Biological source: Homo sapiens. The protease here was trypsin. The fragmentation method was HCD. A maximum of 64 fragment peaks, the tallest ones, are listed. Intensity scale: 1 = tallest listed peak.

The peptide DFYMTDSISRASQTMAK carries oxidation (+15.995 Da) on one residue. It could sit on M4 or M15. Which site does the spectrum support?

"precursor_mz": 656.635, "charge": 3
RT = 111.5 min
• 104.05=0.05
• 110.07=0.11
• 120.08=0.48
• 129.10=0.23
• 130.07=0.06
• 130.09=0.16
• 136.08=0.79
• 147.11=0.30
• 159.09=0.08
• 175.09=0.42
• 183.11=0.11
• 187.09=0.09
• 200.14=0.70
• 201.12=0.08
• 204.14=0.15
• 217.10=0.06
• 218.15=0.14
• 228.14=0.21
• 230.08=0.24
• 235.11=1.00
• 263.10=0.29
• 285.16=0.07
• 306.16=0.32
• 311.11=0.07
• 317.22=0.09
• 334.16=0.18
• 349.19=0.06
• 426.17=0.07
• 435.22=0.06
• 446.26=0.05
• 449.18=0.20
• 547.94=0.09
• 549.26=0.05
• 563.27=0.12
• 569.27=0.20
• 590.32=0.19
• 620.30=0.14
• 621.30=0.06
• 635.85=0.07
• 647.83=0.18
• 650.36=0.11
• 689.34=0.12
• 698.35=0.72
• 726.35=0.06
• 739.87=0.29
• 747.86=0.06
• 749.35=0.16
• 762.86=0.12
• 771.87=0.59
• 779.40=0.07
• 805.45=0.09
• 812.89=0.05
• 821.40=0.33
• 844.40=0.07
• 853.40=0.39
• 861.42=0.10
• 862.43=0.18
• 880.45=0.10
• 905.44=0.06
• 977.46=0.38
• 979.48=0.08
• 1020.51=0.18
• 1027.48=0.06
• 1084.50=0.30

DFYM[Oxidation]TDSISRASQTMAK, modified at M4. The ion evidence from y11++ at 590.32, y12++ at 647.83 and y13++ at 698.35 matches a modified M4 and not a modification on M15.

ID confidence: confident, 99%
Ions assigned:
a2 235.11
immonium Y 136.08
y13++ 698.35
y2-H2O 200.14
y14++ 771.87
immonium F 120.08
y15++ 853.40
y15-CH4SO++ 821.40
y1 147.11
b2 263.10
y14-CH4SO++ 739.87
y1-H2O 129.10
y15+++ 569.27
y11++ 590.32
y12++ 647.83
y1-NH3 130.09
y2 218.15
y14-H2O++ 762.86
y13-H2O++ 689.34
y2-NH3 201.12
b3 426.17
int. YM[Oxidation] 311.11
y15-H2O++ 844.40
y3 349.19
immonium M 104.05